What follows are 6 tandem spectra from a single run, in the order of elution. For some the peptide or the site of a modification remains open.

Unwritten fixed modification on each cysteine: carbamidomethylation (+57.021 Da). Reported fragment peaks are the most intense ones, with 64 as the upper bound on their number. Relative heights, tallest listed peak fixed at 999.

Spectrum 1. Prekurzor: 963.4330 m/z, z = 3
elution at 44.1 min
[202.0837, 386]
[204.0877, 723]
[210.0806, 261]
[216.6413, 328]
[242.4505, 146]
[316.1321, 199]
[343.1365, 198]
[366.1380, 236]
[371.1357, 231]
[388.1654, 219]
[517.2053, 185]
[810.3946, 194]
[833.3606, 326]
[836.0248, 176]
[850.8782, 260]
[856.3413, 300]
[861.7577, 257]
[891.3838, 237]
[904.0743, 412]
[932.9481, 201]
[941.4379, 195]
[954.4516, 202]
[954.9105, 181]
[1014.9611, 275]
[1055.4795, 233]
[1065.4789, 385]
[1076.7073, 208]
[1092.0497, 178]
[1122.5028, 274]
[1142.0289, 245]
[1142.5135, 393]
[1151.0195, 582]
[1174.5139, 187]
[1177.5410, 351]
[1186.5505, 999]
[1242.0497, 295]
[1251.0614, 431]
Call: unidentified

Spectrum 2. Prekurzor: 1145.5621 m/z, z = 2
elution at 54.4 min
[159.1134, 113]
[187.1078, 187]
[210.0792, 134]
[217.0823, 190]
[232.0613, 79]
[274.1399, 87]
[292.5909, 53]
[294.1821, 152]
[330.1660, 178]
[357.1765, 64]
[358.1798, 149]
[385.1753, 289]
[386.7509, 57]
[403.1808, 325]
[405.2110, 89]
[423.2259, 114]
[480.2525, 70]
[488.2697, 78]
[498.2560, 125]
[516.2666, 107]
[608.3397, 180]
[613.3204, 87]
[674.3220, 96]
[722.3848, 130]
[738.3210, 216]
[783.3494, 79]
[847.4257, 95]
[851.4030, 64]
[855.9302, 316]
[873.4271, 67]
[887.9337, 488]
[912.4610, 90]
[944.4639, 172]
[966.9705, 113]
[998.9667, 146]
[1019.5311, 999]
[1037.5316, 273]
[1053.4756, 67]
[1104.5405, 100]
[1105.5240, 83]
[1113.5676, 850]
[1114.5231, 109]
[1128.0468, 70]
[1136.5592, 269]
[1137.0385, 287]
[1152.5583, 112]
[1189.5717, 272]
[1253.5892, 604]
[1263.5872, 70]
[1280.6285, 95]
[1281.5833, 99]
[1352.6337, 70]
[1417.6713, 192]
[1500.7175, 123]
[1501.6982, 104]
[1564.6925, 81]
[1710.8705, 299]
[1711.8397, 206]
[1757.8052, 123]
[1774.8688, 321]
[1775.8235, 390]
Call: SVSELPIM(ox)HQDW(ox)LNGKEFK, 75%
Fragment matches:
[159.1134, 113] a2
[187.1078, 187] b2
[210.0792, 134] ?
[217.0823, 190] SE internal
[232.0613, 79] ?
[274.1399, 87] b3
[292.5909, 53] ?
[294.1821, 152] y2
[330.1660, 178] SEL internal
[357.1765, 64] ?
[358.1798, 149] PIM(ox) internal
[385.1753, 289] b4-H2O
[386.7509, 57] ?
[403.1808, 325] b4
[405.2110, 89] y3-H2O
[423.2259, 114] y3
[480.2525, 70] ?
[488.2697, 78] a5
[498.2560, 125] b5-H2O
[516.2666, 107] b5
[608.3397, 180] y5
[613.3204, 87] b6
[674.3220, 96] ?
[722.3848, 130] y6
[738.3210, 216] PIM(ox)HQD internal
[783.3494, 79] ?
[847.4257, 95] ?
[851.4030, 64] ?
[855.9302, 316] y14-CH4SO++
[873.4271, 67] b8
[887.9337, 488] y14++
[912.4610, 90] ?
[944.4639, 172] y15++
[966.9705, 113] ?
[998.9667, 146] b17++
[1019.5311, 999] y8-H2O
[1037.5316, 273] y8
[1053.4756, 67] ?
[1104.5405, 100] ?
[1105.5240, 83] ?
[1113.5676, 850] p-CH4SO++
[1114.5231, 109] ?
[1128.0468, 70] ?
[1136.5592, 269] p-H2O++
[1137.0385, 287] p-NH3++
[1152.5583, 112] y9
[1189.5717, 272] ?
[1253.5892, 604] b11
[1263.5872, 70] y10-NH3
[1280.6285, 95] y10
[1281.5833, 99] ?
[1352.6337, 70] ?
[1417.6713, 192] y11
[1500.7175, 123] y12-CH4SO
[1501.6982, 104] ?
[1564.6925, 81] y12
[1710.8705, 299] y14-CH4SO
[1711.8397, 206] ?
[1757.8052, 123] y14-NH3
[1774.8688, 321] y14
[1775.8235, 390] ?

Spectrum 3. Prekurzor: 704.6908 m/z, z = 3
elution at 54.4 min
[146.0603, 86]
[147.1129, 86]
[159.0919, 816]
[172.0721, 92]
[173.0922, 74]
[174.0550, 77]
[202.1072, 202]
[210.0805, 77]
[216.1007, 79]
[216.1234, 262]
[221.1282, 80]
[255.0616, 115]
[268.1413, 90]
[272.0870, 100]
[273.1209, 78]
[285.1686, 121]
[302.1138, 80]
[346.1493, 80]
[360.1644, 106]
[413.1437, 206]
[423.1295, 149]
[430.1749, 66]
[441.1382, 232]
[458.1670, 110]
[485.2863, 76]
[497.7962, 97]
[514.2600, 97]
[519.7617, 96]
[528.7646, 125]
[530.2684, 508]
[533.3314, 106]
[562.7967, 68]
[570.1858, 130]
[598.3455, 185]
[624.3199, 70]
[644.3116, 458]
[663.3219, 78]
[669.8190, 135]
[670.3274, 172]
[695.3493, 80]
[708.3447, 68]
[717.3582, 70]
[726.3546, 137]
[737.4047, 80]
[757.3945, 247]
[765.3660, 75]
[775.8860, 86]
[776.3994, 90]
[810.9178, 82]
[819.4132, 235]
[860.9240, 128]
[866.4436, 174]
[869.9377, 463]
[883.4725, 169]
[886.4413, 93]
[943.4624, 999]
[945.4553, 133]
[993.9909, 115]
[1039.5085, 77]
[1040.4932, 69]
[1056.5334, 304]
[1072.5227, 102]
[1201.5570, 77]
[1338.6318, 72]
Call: QRPGQGLEW(kyn)IGEINPSNGR, 90%
Modifications: oxidation to kynurenine on W9 | Error: -0.1 ppm | Intensity explained: 45%
Fragment matches:
[146.0603, 86] ?
[147.1129, 86] ?
[159.0919, 816] W immonium
[172.0721, 92] NG internal
[173.0922, 74] ?
[174.0550, 77] ?
[202.1072, 202] ?
[210.0805, 77] ?
[216.1007, 79] ?
[216.1234, 262] ?
[221.1282, 80] ?
[255.0616, 115] ?
[268.1413, 90] b2-NH3
[272.0870, 100] ?
[273.1209, 78] ?
[285.1686, 121] b2
[302.1138, 80] ?
[346.1493, 80] ?
[360.1644, 106] ?
[413.1437, 206] ?
[423.1295, 149] ?
[430.1749, 66] ?
[441.1382, 232] ?
[458.1670, 110] ?
[485.2863, 76] ?
[497.7962, 97] ?
[514.2600, 97] ?
[519.7617, 96] b9-H2O++
[528.7646, 125] b9++
[530.2684, 508] y5
[533.3314, 106] ?
[562.7967, 68] ?
[570.1858, 130] ?
[598.3455, 185] ?
[624.3199, 70] b6
[644.3116, 458] y6
[663.3219, 78] ?
[669.8190, 135] b12-NH3++
[670.3274, 172] ?
[695.3493, 80] ?
[708.3447, 68] ?
[717.3582, 70] ?
[726.3546, 137] ?
[737.4047, 80] b7
[757.3945, 247] y7
[765.3660, 75] ?
[775.8860, 86] ?
[776.3994, 90] ?
[810.9178, 82] ?
[819.4132, 235] ?
[860.9240, 128] ?
[866.4436, 174] b8
[869.9377, 463] ?
[883.4725, 169] ?
[886.4413, 93] y8
[943.4624, 999] y9
[945.4553, 133] ?
[993.9909, 115] ?
[1039.5085, 77] b9-NH3
[1040.4932, 69] ?
[1056.5334, 304] b9
[1072.5227, 102] ?
[1201.5570, 77] ?
[1338.6318, 72] b12-NH3

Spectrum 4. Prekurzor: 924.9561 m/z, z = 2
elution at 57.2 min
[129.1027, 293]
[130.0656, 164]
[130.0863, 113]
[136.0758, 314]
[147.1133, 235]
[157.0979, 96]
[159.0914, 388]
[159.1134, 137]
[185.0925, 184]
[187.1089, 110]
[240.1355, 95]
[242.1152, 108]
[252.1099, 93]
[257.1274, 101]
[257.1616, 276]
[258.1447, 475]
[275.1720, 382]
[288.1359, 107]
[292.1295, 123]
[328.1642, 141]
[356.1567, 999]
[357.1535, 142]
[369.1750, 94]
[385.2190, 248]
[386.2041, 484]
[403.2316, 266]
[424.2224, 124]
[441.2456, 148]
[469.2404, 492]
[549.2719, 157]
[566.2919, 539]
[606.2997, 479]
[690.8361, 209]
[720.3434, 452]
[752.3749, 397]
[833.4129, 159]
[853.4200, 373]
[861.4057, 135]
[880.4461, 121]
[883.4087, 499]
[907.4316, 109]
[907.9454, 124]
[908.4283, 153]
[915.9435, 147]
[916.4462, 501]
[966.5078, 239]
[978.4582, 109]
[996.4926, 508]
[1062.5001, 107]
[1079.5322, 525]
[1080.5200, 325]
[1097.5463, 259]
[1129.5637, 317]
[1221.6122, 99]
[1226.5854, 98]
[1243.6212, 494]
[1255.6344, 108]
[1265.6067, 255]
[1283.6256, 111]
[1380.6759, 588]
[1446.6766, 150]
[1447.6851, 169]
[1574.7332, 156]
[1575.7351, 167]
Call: (+26)-ASGNIHNYLTWYQQK, 90%
Modifications: an acetaldehyde adduct on the N-terminus | Error: +1.2 ppm | Intensity explained: 87% | Protein match: LC protein (LC, A0A0C6EL31)
Fragment matches:
[129.1027, 293] y1-H2O
[130.0656, 164] ?
[130.0863, 113] y1-NH3
[136.0758, 314] Y immonium
[147.1133, 235] y1
[157.0979, 96] a2
[159.0914, 388] W immonium
[159.1134, 137] ?
[185.0925, 184] b2
[187.1089, 110] ?
[240.1355, 95] ?
[242.1152, 108] b3
[252.1099, 93] HN internal
[257.1274, 101] QQ internal
[257.1616, 276] y2-H2O
[258.1447, 475] y2-NH3
[275.1720, 382] y2
[288.1359, 107] TW internal
[292.1295, 123] YQ internal
[328.1642, 141] a4
[356.1567, 999] b4
[357.1535, 142] ?
[369.1750, 94] ?
[385.2190, 248] y3-H2O
[386.2041, 484] y3-NH3
[403.2316, 266] y3
[424.2224, 124] ?
[441.2456, 148] a5
[469.2404, 492] b5
[549.2719, 157] b10++
[566.2919, 539] y4
[606.2997, 479] b6
[690.8361, 209] y10++
[720.3434, 452] b7
[752.3749, 397] y5
[833.4129, 159] ?
[853.4200, 373] y6
[861.4057, 135] ?
[880.4461, 121] ?
[883.4087, 499] b8
[907.4316, 109] ?
[907.9454, 124] ?
[908.4283, 153] ?
[915.9435, 147] p-H2O++
[916.4462, 501] p-NH3++
[966.5078, 239] y7
[978.4582, 109] ?
[996.4926, 508] b9
[1062.5001, 107] ?
[1079.5322, 525] b10-H2O
[1080.5200, 325] b10-NH3
[1097.5463, 259] b10
[1129.5637, 317] y8
[1221.6122, 99] ?
[1226.5854, 98] y9-NH3
[1243.6212, 494] y9
[1255.6344, 108] ?
[1265.6067, 255] b11-H2O
[1283.6256, 111] b11
[1380.6759, 588] y10
[1446.6766, 150] b12
[1447.6851, 169] b12 M+1
[1574.7332, 156] b13
[1575.7351, 167] b13 M+1

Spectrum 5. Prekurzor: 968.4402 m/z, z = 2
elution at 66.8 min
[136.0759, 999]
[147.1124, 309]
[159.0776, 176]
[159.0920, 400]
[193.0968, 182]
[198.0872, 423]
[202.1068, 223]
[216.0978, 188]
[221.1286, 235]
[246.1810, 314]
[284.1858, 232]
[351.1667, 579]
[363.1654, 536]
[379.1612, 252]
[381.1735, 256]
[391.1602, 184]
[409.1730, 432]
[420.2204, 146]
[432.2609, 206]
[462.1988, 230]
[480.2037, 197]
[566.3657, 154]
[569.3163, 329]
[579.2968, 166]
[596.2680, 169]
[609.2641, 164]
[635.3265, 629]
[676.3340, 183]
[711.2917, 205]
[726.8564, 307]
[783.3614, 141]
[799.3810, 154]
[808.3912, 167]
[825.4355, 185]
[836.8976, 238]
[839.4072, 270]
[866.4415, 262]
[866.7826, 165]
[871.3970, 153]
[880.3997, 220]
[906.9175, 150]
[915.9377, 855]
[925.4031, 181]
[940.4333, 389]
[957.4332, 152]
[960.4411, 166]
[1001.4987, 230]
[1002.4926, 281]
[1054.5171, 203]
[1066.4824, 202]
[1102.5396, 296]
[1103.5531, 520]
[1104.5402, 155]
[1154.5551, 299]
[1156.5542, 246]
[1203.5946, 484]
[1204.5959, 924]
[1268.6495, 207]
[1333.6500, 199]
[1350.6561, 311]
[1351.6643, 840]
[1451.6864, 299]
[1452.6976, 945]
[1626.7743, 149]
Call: unassigned

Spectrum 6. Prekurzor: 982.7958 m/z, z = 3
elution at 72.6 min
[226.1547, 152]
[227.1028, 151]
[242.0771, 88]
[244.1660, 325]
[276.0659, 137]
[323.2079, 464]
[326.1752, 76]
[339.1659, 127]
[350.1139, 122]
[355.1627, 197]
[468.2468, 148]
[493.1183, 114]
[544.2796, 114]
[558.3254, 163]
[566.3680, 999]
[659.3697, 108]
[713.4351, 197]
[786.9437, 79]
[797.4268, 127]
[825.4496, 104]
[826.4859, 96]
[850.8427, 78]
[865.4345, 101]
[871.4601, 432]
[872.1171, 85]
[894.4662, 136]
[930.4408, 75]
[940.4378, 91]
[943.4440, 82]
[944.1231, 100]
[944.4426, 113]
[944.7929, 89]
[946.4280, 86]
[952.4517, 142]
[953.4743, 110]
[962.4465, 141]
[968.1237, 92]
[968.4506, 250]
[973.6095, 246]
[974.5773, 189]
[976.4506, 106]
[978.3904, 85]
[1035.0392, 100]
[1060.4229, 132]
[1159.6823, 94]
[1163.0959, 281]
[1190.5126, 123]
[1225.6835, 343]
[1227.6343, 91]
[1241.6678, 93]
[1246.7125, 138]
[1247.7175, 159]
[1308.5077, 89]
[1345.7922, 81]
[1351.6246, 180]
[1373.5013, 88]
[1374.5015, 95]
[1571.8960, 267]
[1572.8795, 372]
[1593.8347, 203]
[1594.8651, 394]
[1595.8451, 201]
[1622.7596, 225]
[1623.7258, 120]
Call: DCGCKPCICTVPEVSSVFIFPPKPK plus an aluminium ion in place of three protons (+23.958 Da), site not determined, 40%
Fragment matches:
[226.1547, 152] y2-H2O
[227.1028, 151] ?
[242.0771, 88] ?
[244.1660, 325] y2
[276.0659, 137] b2
[323.2079, 464] PPK internal
[326.1752, 76] ?
[339.1659, 127] ?
[350.1139, 122] ?
[355.1627, 197] ?
[468.2468, 148] ?
[493.1183, 114] b4
[544.2796, 114] ?
[558.3254, 163] ?
[566.3680, 999] y5
[659.3697, 108] ?
[713.4351, 197] y6
[786.9437, 79] ?
[797.4268, 127] ?
[825.4496, 104] ?
[826.4859, 96] ?
[850.8427, 78] ?
[865.4345, 101] ?
[871.4601, 432] ?
[872.1171, 85] ?
[894.4662, 136] ?
[930.4408, 75] ?
[940.4378, 91] ?
[943.4440, 82] ?
[944.1231, 100] ?
[944.4426, 113] ?
[944.7929, 89] ?
[946.4280, 86] ?
[952.4517, 142] ?
[953.4743, 110] ?
[962.4465, 141] ?
[968.1237, 92] ?
[968.4506, 250] ?
[973.6095, 246] ?
[974.5773, 189] ?
[976.4506, 106] ?
[978.3904, 85] b17-H2O++
[1035.0392, 100] y18++
[1060.4229, 132] ?
[1159.6823, 94] y10
[1163.0959, 281] ?
[1190.5126, 123] ?
[1225.6835, 343] ?
[1227.6343, 91] y21++
[1241.6678, 93] ?
[1246.7125, 138] y11
[1247.7175, 159] y11 M+1
[1308.5077, 89] ?
[1345.7922, 81] y12
[1351.6246, 180] ?
[1373.5013, 88] ?
[1374.5015, 95] ?
[1571.8960, 267] ?
[1572.8795, 372] ?
[1593.8347, 203] ?
[1594.8651, 394] ?
[1595.8451, 201] y14
[1622.7596, 225] ?
[1623.7258, 120] ?

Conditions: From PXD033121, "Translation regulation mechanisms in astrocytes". The sample was obtained from Mus musculus. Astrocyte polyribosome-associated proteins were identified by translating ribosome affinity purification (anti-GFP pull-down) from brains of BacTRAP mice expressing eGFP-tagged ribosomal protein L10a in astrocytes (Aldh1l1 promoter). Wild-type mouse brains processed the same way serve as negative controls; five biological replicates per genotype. Proteins were proteolysed with trypsin. Data were collected with HCD fragmentation on Q Exactive HF.